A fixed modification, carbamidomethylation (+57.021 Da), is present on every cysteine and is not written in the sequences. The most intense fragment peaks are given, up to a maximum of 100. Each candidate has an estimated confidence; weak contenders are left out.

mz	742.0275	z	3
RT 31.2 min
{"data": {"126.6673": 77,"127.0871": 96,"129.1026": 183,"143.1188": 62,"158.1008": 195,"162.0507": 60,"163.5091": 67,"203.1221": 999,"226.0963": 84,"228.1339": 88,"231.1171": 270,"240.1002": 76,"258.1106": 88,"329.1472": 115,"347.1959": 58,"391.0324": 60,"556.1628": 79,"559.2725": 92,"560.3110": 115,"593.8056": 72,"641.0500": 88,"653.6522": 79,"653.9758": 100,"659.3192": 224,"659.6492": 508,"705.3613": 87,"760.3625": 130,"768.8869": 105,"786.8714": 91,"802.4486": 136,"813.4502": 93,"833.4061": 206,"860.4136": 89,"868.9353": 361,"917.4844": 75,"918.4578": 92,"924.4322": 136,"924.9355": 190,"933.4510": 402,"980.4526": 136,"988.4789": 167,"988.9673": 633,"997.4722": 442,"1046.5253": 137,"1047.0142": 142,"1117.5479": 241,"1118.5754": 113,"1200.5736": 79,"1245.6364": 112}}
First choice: MVQEAEQYKAEDEIQREK [0.99]
Elemental formula: C93H150N26O35S
Calculated mass: 2223.0478 Da
Precursor mass error: +5.8 ppm
Intensity explained: 69%
Cleavages seen: 12 of 17
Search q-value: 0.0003
Order taken from the database: Q7-Y8, E13-I14, Q15-K18
Peak annotations: 203.1221 -> a2, 988.9673 -> y16-NH3²⁺, 997.4722 -> y16²⁺, 933.4510 -> y15²⁺, 868.9353 -> y14²⁺, 231.1171 -> b2, 1117.5479 -> y9, 833.4061 -> y13²⁺, 924.9355 -> y15-NH3²⁺, 129.1026 -> y1-H2O, 988.4789 -> y16-H2O²⁺, 1047.0142 -> y17²⁺, 1046.5253 -> y8, 924.4322 -> y15-H2O²⁺, 802.4486 -> y6, 760.3625 -> y12-NH3²⁺, 329.1472 -> internal-QEA, 560.3110 -> y4, 1245.6364 -> y10, 768.8869 -> y12²⁺, 559.2725 -> y9²⁺, 860.4136 -> y14-NH3²⁺, 258.1106 -> internal-QE, 228.1339 -> internal-VQ, 240.1002 -> internal-QE-H2O, 917.4844 -> y7

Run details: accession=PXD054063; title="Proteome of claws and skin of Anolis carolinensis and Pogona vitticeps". The study covers Anolis carolinensis and Pogona vitticeps. Conditions of this sample: material: back skin. Peptides were generated by digestion with trypsin. Which instrument and fragmentation? Orbitrap Exploris 480 and HCD.